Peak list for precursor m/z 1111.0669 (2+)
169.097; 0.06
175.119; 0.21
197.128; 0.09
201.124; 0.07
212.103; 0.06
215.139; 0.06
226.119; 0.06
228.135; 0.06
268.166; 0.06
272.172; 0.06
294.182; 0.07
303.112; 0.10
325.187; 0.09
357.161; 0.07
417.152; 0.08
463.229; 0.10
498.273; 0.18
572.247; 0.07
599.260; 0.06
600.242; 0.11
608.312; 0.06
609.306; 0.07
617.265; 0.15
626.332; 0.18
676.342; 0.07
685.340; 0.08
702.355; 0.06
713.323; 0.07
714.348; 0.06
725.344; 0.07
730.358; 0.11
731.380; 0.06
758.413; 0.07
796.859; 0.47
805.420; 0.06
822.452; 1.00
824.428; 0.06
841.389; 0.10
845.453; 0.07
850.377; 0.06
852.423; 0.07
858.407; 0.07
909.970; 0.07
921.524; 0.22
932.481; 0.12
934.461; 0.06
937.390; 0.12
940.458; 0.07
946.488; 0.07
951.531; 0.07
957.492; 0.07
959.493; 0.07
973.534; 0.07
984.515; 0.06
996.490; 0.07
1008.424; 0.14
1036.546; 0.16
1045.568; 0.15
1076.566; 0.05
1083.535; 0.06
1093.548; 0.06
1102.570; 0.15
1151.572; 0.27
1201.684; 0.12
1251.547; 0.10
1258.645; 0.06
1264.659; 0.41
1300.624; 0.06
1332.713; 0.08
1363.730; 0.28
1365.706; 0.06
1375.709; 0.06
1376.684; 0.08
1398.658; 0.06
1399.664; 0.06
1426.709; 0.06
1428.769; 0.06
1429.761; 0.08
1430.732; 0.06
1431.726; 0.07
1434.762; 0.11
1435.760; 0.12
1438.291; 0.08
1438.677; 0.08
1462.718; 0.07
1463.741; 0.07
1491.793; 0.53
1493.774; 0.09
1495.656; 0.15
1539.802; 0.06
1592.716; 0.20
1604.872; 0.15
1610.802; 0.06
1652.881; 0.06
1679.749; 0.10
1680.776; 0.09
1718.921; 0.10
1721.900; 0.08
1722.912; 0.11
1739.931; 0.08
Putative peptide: LSC(pam)QNLGAVLDDVPVQGFFK 75%
Precursor neutral mass: 2220.119 Da
Fragment assignments:
  197.128 internal VP
  201.124 b(2)
  228.135 internal NL
  294.182 y(2)
  303.112 internal C(pam)Q
  325.187 internal PVQ
  357.161 b(3)-H2O
  498.273 y(4)
  599.260 b(5)-H2O
  600.242 b(5)-NH3
  609.306 y(5)-NH3
  617.265 b(5)
  626.332 y(5)
  676.342 internal PVQGFF
  713.323 b(6)-NH3
  730.358 b(6)
  805.420 y(7)-NH3
  822.452 y(7)
  841.389 b(8)-NH3
  858.407 b(8)
  921.524 y(8)
  940.458 b(9)-NH3
  957.492 b(9)
  1036.546 y(9)
  1102.570 parent-NH3++
  1151.572 y(10)
  1264.659 y(11)
  1300.624 b(12)
  1363.730 y(12)
  1434.762 y(13)
  1435.760 y(13) M+1
  1491.793 y(14)
  1604.872 y(15)
  1718.921 y(16)

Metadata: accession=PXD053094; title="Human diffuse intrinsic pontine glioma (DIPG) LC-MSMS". This sample is of Homo sapiens origin. The study examines how H3.3K27M oncohistones drive CREB5/ID1 expression to sustain stem-like states in diffuse intrinsic pontine glioma cells, and how CREB5 cooperates with BRG1. Flag-tag immunoprecipitation coupled with mass spectrometry was used to identify interaction partners of a Flag-tagged bait, compared with an empty-vector control. The sample: material: anti-Flag immunoprecipitate from whole-cell lysate; extract: Flag affinity pull-down, SDS-PAGE gel bands. Proteolytic enzyme: trypsin. Fragmentation by HCD; spectra measured on Q Exactive HF.